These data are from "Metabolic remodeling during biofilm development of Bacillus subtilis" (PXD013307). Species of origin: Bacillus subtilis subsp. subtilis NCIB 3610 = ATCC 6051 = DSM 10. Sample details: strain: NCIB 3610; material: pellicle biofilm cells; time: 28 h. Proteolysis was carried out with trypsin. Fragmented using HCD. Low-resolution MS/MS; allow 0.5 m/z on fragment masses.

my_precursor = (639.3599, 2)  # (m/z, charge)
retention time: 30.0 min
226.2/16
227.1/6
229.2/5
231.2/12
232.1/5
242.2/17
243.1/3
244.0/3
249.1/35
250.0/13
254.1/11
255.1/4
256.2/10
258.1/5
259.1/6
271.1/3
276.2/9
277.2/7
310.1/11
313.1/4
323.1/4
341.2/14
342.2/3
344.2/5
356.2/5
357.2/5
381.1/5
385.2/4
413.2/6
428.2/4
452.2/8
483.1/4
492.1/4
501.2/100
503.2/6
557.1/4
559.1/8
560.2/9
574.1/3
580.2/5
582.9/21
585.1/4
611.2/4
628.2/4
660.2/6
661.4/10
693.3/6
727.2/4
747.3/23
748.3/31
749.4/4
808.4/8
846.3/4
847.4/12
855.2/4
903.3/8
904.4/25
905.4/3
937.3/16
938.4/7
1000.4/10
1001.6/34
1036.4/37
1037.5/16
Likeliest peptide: IKVEDIQAAYK (confidence 99%)
Modifications: none
Calculated monoisotopic mass: 1276.7027 Da
Precursor error: +2.0 ppm
Share of listed intensity explained: 24%
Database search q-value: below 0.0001
Observed mass: 1276.705 Da
Residues whose order the peaks leave open: E4-D5, Q7-A8, Y10-K11
Peak identities:
mz,ion
242.2,b_2
310.1,y_2
323.1,b_3-H2O
341.2,b_3
381.1,y_3
580.2,y_5
582.9,y_10++
585.1,b_5
693.3,y_6
937.3,y_8
938.4,y_8 iso1
1036.4,y_9
1037.5,y_9 iso1